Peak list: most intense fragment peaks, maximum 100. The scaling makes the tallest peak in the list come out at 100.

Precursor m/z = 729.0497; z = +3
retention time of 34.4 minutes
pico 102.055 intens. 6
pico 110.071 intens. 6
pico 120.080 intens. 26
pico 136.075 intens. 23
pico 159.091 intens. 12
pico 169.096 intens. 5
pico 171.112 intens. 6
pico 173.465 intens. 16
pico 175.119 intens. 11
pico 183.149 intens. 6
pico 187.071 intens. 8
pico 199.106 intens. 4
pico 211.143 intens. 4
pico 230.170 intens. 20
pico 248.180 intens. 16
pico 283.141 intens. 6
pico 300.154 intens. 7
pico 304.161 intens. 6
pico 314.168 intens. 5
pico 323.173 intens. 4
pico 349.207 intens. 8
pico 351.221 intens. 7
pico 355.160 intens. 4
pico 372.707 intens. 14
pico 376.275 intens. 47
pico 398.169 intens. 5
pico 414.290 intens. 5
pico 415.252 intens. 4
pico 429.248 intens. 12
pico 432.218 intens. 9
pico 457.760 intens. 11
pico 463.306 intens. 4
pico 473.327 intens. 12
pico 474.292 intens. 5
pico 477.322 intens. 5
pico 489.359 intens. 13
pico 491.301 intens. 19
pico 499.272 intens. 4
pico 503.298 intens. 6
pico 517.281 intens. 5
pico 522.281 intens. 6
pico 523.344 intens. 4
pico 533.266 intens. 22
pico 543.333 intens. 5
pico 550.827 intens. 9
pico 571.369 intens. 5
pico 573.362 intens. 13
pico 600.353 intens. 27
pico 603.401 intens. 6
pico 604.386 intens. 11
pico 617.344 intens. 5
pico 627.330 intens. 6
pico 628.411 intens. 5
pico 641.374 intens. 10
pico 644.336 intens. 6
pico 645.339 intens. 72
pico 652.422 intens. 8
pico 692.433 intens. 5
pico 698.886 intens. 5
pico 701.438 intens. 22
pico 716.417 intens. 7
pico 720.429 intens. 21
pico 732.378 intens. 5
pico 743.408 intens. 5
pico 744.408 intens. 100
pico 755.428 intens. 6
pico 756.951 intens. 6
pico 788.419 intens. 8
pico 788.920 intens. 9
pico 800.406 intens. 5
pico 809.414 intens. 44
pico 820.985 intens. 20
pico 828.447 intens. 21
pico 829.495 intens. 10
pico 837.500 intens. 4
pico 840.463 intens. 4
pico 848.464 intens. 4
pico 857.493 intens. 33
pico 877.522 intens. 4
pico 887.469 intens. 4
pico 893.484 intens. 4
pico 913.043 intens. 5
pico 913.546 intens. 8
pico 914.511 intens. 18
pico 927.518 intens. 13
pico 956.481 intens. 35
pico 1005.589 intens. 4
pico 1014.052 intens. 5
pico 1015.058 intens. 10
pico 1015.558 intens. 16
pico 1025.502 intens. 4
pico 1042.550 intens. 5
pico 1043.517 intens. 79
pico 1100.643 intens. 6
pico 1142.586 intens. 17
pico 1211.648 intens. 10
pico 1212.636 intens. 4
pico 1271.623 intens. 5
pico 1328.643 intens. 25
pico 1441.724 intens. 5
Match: (+229.16)-EASQVLGEVSFYLTQER [0.99]
Modifications: a TMT 6/10/11-plex tag on the N-terminus; Molecular formula: C94[13C]4H154N23[15N]O32; Theoretical neutral mass: 2184.1266 Da; Share of listed intensity explained: 51%; Cleavages seen: 13 of 16; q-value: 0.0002; Protein: Exocyst complex component SEC15 (CTHT_0022530, G0S4E5); Organism: Chaetomium thermophilum; Neutral mass: 2184.127 Da; Order not shown by the fragments: E1-S3, Y12-L13
Peak annotations: 175.119 (y1) | 304.161 (y2) | 432.218 (y3) | 533.266 (y4) | 809.414 (y6) | 956.481 (y7) | 1043.517 (y8) | 1142.586 (y9) | 1271.623 (y10) | 1328.643 (y11) | 1441.724 (y12) | 517.281 (b3) | 645.339 (b4) | 744.408 (b5) | 857.493 (b6) | 914.511 (b7) | 1025.502 (y8-H2O) | 499.272 (b3-H2O) | 627.330 (b4-H2O) | 840.463 (b6-NH3) | 1211.648 (b10-H2O) | 1212.636 (b10-NH3) | 617.344 (a4) | 716.417 (a5) | 829.495 (a6) | 171.112 (int. LG) | 187.071 (int. GE) | 300.154 (int. LGE) | 398.169 (int. SFY) | 102.055 (imm(E)) | 120.080 (imm(F)) | 136.075 (imm(Y)) | 230.170 (intact tag)

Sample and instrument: Taxon: Thermochaetoides thermophila. Experimental condition: strain: CGMCC 3.17990; material: mycelium; medium: CCM medium; time: 3 days growth; temperature: 30, 50 and 55 °C mixed in one TMT set; fraction: 3. The protein sample was treated with trypsin for digestion. Measured on Q Exactive Plus (HCD).